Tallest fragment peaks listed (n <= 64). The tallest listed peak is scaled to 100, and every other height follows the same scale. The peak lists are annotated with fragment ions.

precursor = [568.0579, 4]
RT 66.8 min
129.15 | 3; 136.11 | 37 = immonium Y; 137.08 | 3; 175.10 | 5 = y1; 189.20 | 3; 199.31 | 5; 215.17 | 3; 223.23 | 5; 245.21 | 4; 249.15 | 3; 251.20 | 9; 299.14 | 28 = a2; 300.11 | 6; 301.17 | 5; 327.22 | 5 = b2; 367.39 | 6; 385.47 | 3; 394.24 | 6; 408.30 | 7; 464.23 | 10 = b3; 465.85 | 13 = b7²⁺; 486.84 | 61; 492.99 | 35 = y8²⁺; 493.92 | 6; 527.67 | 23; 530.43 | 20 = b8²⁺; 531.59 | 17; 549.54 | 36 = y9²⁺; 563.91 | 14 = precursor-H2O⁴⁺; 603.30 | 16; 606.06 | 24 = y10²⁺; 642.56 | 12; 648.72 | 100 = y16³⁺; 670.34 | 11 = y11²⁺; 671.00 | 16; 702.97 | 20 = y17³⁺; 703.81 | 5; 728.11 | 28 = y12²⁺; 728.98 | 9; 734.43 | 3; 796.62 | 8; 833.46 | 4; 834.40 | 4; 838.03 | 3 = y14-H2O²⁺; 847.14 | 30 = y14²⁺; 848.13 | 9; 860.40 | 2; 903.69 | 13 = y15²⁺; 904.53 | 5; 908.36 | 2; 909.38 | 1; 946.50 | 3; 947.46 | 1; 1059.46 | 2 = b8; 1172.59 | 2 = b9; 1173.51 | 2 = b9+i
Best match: YYHLTHDELIGLLLQRER
How sure: near certain, 99%
Monoisotopic mass: 2268.2015 Da; Precursor mass error: +0.4 ppm; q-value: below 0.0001; Order taken from the database: T5-H6, G11-E17

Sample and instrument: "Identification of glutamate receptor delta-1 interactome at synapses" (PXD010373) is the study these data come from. The analysed material came from Mus musculus. Conditions of this sample: strain: Swiss; material: brain synaptic membrane fraction; time: postnatal day 15; extract: immunoprecipitation, on-bead tryptic digest. Protease for the digest: trypsin. Mass spectrometer: Orbitrap Fusion Lumos. Fragmentation method: HCD. The fragment scans are low resolution (about ±0.5 m/z).